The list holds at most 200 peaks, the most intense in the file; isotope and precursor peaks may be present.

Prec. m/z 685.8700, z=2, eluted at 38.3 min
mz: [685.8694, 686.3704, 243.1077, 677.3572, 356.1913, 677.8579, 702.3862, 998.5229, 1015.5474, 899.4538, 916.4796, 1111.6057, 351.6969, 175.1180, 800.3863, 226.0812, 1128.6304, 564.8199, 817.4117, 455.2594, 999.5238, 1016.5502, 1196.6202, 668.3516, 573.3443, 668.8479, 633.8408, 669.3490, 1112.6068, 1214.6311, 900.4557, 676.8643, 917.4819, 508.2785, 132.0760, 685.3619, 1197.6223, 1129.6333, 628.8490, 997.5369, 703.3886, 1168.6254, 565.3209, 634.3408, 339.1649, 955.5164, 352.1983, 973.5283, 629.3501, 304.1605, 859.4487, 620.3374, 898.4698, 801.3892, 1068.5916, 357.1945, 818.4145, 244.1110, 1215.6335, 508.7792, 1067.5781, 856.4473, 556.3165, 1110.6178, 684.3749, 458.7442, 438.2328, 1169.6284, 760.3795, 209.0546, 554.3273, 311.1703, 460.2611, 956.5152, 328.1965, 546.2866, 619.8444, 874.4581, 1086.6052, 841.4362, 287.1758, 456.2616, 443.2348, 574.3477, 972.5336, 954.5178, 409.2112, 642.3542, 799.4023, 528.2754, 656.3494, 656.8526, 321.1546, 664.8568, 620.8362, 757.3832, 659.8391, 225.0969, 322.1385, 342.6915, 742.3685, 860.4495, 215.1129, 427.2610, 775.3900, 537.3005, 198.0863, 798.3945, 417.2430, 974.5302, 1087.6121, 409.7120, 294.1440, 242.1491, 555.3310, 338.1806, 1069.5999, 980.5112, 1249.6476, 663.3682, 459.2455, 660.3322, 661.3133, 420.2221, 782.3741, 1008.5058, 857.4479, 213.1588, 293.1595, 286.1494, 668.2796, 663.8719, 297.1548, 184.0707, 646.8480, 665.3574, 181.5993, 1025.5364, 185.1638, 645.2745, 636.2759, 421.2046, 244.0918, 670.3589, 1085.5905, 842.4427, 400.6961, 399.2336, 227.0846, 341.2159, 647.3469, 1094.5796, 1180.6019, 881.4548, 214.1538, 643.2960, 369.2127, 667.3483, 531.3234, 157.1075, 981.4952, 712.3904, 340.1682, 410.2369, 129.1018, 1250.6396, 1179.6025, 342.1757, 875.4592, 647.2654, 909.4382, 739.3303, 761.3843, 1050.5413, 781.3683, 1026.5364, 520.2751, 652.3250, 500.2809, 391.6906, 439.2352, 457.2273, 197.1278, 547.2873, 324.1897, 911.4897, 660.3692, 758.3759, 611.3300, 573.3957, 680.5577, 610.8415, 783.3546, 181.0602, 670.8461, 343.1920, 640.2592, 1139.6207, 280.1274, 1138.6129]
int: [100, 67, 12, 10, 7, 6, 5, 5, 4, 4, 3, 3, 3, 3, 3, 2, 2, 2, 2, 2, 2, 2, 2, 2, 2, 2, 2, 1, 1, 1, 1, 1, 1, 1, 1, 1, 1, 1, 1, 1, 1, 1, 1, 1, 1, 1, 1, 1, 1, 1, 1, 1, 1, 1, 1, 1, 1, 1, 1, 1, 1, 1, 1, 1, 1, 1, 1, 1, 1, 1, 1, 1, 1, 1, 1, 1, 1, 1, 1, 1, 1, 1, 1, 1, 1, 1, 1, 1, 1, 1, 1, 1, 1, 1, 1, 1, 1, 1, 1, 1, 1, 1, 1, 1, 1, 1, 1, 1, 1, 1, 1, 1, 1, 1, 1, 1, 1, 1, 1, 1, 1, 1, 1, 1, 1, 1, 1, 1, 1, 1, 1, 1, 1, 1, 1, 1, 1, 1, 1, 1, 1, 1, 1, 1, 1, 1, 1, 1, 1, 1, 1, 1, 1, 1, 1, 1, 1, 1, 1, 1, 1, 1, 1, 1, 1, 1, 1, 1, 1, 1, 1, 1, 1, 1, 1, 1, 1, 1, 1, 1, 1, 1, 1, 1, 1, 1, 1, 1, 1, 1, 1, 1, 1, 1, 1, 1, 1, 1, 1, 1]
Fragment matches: y1 175.1180, y2 304.1605, y3 460.2611, y4 573.3443, y5 702.3862, y5++ 351.6969, y6 817.4117, y6++ 409.2112, y7 916.4796, y7++ 458.7442, y8 1015.5474, y8++ 508.2785, y9 1128.6304, y9++ 564.8199, y10++ 628.8490, b2 243.1077, b3 356.1913, b4 455.2594, b5 554.3273, b7 798.3945, b9 1067.5781, b10 1196.6202, y1-H2O 157.1075, y2-H2O 286.1494, y3-NH3 443.2348, y4-H2O 555.3310, y4-NH3 556.3165, y5-H2O++ 342.6915, y6-H2O 799.4023, y6-NH3 800.3863, y6-NH3++ 400.6961, y7-H2O 898.4698, y7-NH3 899.4538, y8-H2O 997.5369, y8-NH3 998.5229, y9-H2O 1110.6178, y9-NH3 1111.6057, y10-H2O++ 619.8444, y10-NH3++ 620.3374, b2-H2O 225.0969, b2-NH3 226.0812, b3-H2O 338.1806, b3-NH3 339.1649, b4-NH3 438.2328, b5-NH3 537.3005, b6-NH3 652.3250, b7-NH3 781.3683, b10-NH3 1179.6025, a2 215.1129, a3 328.1965, a4 427.2610, a10 1168.6254, precursor-H2O++ 676.8643, precursor-NH3++ 677.3572, precursor++ 685.8694, int. IV-CO 185.1638, int. IV 213.1588, int. QI-CO 214.1538, int. QI 242.1491, int. QIV 341.2159, int. EIR 399.2336, int. VDEI 457.2273, int. EIRE 528.2754, b2-NH3 M+1 227.0846, b2 M+1 244.1110, b3-NH3 M+1 340.1682, y5-H2O++ M+1 343.1920, y5++ M+1 352.1983, b3 M+1 357.1945, y6++ M+1 409.7120, b4-NH3 M+1 439.2352, b4 M+1 456.2616, y7++ M+1 459.2455, y8++ M+1 508.7792, y9++ M+1 565.3209, y4 M+1 574.3477, y10-NH3++ M+1 620.8362, y10++ M+1 629.3501, precursor-NH3++ M+1 677.8579, precursor++ M+1 686.3704, y5 M+1 703.3886, y6-NH3 M+1 801.3892, y6 M+1 818.4145, y7-NH3 M+1 900.4557, y7 M+1 917.4819, y8-NH3 M+1 999.5238, y8 M+1 1016.5502, y9-NH3 M+1 1112.6068, y9 M+1 1129.6333, a10 M+1 1169.6284, b10-NH3 M+1 1180.6019, b10 M+1 1197.6223
Best match: NQIVVDEIRER
Conf.: 99%
Other contenders: n/a
Mods: none | Calculated monoisotopic mass: 1369.7314 Da | Precursor mass error: -4.3 ppm | Intensity explained: 90% | Bond coverage: 10 of 10 | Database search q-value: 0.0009 | Source protein: Myeloperoxidase (Mpo, P11247) | Position in protein: 535-545 | Cleavage: one end was not made by the enzyme | Order not shown by the fragments: none

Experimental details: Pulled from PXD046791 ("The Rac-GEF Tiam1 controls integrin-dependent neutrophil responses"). The sample analysed here came from Mus musculus. Sample details: material: neutrophils; treatment: fMLP; bait GST-Rac1-G15A; extract: GST-Rac1-G15A pull-down, high-pH reversed-phase fractions. Cleaved with trypsin. Run on Orbitrap Fusion Lumos, fragmented with HCD.